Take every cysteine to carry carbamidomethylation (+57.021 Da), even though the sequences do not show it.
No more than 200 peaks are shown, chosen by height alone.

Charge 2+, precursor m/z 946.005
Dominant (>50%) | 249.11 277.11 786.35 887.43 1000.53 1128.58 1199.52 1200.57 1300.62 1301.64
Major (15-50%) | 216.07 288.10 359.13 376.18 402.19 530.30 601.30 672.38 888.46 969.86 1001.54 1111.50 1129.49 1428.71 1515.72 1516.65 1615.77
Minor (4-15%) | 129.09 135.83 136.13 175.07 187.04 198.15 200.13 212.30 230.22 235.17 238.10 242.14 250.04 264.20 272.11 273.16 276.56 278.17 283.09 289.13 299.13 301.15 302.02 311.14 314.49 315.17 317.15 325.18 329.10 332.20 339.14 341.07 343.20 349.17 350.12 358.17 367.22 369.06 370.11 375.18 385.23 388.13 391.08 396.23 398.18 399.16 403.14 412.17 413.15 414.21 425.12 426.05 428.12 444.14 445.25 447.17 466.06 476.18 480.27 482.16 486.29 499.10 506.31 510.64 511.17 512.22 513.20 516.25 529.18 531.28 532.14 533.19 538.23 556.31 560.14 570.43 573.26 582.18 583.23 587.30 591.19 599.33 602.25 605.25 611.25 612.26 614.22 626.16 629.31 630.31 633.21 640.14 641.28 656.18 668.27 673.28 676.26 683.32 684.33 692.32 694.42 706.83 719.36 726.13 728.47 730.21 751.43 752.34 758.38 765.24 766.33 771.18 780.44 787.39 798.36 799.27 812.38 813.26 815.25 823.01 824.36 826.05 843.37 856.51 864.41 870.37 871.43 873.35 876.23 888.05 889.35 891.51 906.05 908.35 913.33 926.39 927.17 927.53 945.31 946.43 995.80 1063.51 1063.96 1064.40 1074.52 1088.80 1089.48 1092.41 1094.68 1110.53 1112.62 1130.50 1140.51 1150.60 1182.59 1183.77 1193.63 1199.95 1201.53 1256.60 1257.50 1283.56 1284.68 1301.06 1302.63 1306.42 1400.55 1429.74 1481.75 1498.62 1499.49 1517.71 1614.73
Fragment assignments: 136.13 immonium Y; 175.07 y1+; 249.11 a2+; 272.11 y2-NH3+; 277.11 b2+; 289.13 y2+; 358.17 b3-H2O+; 376.18 b3+; 402.19 y3+; 445.25 b4-H2O+; 512.22 y4-H2O+; 513.20 y4-NH3+; 530.30 y4+; 531.28 y4+ M+1; 573.26 b5-H2O+; 583.23 y5-H2O+; 591.19 b5+; 601.30 y5+; 602.25 y5+ M+1; 672.38 y6+; 673.28 y6+ M+1; 692.32 b6+; 786.35 y7+; 787.39 y7+ M+1; 870.37 y8-NH3+; 871.43 y8-NH3+ M+1; 873.35 b8-H2O+; 887.43 y8+; 891.51 b8+; 1000.53 y9+; 1001.54 y9+ M+1; 1110.53 y10-H2O+; 1111.50 y10-NH3+; 1112.62 y10-NH3+ M+1; 1128.58 y10+; 1129.49 y10+ M+1; 1182.59 y11-NH3+; 1183.77 y11-NH3+ M+1; 1199.52 y11+; 1300.62 y12+; 1428.71 y13+; 1429.74 y13+ M+1; 1515.72 y14+; 1516.65 y14+ M+1; 1614.73 y15+
What it could be:
  IYVSQTAQLTNAAQLNR	0.99
PTMs: none; Formula: C81H135N25O27; Calculated mass: 1889.9959 Da; Matched intensity: 47%; Neutral mass: 1889.995 Da

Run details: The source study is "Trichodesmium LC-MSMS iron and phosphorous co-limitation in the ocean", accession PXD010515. Organism of origin: Trichodesmium erythraeum IMS101. Conditions of this sample: strain: IMS101. Peptides were generated by digestion with trypsin. Measured on Orbitrap Fusion. Fragment masses are of low resolution, good to about 0.5 m/z.